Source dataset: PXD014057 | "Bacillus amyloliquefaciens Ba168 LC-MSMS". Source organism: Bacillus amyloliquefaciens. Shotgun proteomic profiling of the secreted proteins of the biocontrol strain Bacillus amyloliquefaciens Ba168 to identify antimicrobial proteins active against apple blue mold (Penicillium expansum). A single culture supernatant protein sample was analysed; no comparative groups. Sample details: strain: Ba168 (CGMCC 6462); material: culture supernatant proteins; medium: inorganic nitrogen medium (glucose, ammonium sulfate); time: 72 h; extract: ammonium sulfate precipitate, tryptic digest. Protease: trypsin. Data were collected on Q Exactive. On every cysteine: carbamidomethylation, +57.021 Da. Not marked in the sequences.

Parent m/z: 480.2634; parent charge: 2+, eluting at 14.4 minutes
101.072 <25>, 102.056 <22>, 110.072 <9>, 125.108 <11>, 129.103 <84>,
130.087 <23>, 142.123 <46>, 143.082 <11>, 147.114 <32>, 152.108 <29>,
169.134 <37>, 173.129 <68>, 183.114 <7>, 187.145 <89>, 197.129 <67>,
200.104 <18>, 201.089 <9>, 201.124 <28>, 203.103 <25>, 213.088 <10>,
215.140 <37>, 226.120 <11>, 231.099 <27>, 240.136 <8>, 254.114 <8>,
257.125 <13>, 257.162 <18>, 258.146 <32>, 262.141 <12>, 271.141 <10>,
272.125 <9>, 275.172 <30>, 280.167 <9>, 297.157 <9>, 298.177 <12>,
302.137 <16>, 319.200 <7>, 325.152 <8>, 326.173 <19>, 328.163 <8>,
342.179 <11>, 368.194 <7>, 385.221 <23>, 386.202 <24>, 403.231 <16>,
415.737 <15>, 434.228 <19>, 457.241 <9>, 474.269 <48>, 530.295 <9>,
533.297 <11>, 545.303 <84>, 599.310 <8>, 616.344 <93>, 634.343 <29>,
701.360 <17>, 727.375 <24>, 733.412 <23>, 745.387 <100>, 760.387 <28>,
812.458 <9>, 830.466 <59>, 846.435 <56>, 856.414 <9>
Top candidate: LTEAAAQQK
Probability: 0.99
Mods: none; Theoretical neutral mass: 958.5084 Da; Precursor error: +4.0 ppm; Bond coverage: 8 of 8; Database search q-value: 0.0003
Ion assignments: 101.072 (Q immonium), 102.056 (E immonium), 129.103 (y1-H2O), 130.087 (y1-NH3), 143.082 (internal-AA), 147.114 (y1), 187.145 (a2), 197.129 (b2-H2O), 200.104 (internal-AQ), 201.089 (internal-EA), 203.103 (internal-TE-CO), 213.088 (internal-TE-H2O), 215.140 (b2), 231.099 (internal-TE), 254.114 (internal-EAA-H2O), 257.125 (internal-QQ), 257.162 (y2-H2O), 258.146 (y2-NH3), 271.141 (internal-AAQ), 272.125 (internal-EAA), 275.172 (y2), 302.137 (internal-TEA), 326.173 (b3-H2O), 328.163 (internal-AQQ), 342.179 (internal-AAAQ), 385.221 (y3-H2O), 386.202 (y3-NH3), 403.231 (y3), 457.241 (y4-NH3), 474.269 (y4), 545.303 (y5), 616.344 (y6), 727.375 (y7-H2O), 745.387 (y7), 846.435 (y8)
Probably co-isolated: KPVTVTADK/2 at m/z 479.78, with 262.141 (y2), 434.228 (y4), 533.297 (y5), 634.343 (y6), 733.412 (y7), 812.458 (b8), 830.466 (y8)